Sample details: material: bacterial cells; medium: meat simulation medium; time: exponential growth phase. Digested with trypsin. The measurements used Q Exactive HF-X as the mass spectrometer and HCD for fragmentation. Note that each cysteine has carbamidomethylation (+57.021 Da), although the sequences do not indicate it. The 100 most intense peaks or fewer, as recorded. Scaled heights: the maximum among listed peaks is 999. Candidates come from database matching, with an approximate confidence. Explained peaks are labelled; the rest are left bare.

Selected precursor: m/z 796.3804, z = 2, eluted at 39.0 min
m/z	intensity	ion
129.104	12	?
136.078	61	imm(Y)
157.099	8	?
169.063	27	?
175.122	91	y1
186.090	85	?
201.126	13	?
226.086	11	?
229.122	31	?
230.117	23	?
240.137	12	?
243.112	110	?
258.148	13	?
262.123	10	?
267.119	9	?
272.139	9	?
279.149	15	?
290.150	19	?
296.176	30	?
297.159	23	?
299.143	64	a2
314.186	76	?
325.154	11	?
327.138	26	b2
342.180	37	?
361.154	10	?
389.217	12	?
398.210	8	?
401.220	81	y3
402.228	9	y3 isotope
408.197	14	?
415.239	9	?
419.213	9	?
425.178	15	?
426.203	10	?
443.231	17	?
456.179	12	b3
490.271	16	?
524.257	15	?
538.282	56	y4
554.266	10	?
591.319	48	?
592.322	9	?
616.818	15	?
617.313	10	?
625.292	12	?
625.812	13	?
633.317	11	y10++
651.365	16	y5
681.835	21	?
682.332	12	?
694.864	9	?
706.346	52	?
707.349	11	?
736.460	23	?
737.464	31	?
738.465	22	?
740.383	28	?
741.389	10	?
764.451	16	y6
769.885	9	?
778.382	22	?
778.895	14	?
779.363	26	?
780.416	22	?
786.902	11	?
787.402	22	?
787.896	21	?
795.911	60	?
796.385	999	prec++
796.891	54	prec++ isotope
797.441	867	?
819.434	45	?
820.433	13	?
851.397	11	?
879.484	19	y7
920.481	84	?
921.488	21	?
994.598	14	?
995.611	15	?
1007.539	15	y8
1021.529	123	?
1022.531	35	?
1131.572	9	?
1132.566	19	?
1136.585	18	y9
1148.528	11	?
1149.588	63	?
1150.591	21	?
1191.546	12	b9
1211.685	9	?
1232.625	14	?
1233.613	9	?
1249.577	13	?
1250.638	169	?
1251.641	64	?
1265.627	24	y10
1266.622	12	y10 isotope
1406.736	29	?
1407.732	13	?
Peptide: YYEEQDLIHPER
Est. probability: 90%
PTMs: none | Calculated mass: 1590.7314 Da | Share of listed intensity explained: 35% | Order not shown by the fragments: P10-E11
Another precursor seems to contribute: GQGVTQTTLDTTVDR [z=2] - 186.090 [b2]; 243.112 [b3]; 290.150 [y2]; 342.180 [b4]; 389.217 [y3]; 443.231 [b5]; 490.271 [y4]; 591.319 [y5]; 706.346 [y6]; 819.434 [y7]; 920.481 [y8]; 1021.529 [y9]; 1149.588 [y10]; 1250.638 [y11]; 1406.736 [y13]